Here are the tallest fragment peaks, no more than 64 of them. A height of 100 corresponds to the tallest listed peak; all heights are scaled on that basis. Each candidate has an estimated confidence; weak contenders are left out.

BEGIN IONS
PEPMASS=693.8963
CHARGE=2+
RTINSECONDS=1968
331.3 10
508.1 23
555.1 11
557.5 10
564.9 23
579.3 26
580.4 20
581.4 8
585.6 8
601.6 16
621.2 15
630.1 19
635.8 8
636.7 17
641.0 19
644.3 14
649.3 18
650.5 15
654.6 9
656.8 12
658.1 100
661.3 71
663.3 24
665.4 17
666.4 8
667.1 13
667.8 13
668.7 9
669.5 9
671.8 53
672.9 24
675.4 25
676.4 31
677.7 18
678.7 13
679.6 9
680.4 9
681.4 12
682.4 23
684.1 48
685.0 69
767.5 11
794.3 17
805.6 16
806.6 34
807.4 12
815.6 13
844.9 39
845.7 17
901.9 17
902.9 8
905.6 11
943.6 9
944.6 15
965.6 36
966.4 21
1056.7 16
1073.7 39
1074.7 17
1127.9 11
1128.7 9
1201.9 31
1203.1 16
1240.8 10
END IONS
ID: K[Carbamidomethyl]KEEEELIALK (weak, 55%) or KK[Carbamidomethyl]EEEELIALK (very weak, 25%) or [Carbamidomethyl]-KKEEEELIALK (very weak, 10%)
Same sequence; the site is what is uncertain.
Precursor neutral mass: 1385.778 Da
Peak labels, taking the likeliest candidate:
| m/z | ion |
|---|---|
| 331.3 | y3 |
| 555.1 | b4-NH3 |
| 557.5 | y5 |
| 685.0 | p-H2O 2+ |
| 815.6 | y7 |
| 943.6 | b7 |
| 944.6 | y8 |
| 1056.7 | b8 |
| 1073.7 | y9 |
| 1074.7 | y9 13C |
| 1201.9 | y10 |
| 1203.1 | y10 13C |
| 1240.8 | b10 |

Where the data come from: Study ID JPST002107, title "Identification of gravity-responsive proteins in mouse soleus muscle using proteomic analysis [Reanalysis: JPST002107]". Taxon: Mus musculus. Sample conditions: strain: C57BL/6J; material: soleus muscle; treatment: hindlimb unloading. Proteins were subjected to digestion with trypsin. Recorded on LTQ Orbitrap Elite. Fragment m/z values are accurate only to about 0.5.